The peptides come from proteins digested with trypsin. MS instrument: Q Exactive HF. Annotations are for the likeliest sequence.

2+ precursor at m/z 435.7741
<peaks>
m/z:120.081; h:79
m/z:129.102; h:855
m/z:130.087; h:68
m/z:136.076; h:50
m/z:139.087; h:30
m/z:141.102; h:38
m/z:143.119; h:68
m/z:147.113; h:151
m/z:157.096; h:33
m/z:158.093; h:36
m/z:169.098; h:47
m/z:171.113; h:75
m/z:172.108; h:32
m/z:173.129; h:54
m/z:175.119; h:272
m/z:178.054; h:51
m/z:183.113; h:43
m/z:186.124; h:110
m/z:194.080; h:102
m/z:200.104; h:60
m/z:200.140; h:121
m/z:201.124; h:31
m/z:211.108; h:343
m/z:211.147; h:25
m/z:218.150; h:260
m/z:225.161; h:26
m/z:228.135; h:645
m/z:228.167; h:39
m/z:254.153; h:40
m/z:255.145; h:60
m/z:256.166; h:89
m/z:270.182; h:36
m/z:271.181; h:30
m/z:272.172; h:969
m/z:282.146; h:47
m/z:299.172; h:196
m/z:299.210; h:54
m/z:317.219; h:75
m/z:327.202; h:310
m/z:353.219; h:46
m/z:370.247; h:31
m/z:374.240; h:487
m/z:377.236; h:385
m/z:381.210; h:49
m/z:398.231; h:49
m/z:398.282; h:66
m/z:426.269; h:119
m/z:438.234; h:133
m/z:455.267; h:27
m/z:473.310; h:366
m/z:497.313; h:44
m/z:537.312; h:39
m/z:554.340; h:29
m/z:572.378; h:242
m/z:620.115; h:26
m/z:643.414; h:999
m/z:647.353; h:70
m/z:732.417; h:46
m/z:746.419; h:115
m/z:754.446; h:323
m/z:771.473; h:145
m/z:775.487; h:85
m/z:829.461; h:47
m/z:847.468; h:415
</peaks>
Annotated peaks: 147.113 y_1+; 218.150 y_2+; 317.219 y_3+; 374.240 y_4+; 473.310 y_5+; 572.378 y_6+; 643.414 y_7+; 771.473 y_8+; 228.135 b_2+; 299.172 b_3+; 497.313 b_5+; 129.102 y_1-H2O+; 130.087 y_1-NH3+; 201.124 y_2-NH3+; 299.210 y_3-H2O+; 754.446 y_8-NH3+; 211.108 b_2-NH3+; 282.146 b_3-NH3+; 381.210 b_4-NH3+; 200.140 a_2+; 143.119 int AV-CO; 157.096 int VG; 171.113 int AV; 172.108 int QA-CO; 200.104 int QA; 256.166 int VVG; 270.182 int AVV; 327.202 int AVVG
ID: VQAVVGVAK (prob. 99%)
PTMs: none
Elemental formula: C39H71N11O11
Theoretical neutral mass: 869.5335 Da
Mass error: +0.2 ppm
Neutral mass: 869.534 Da
Order not shown by the fragments: none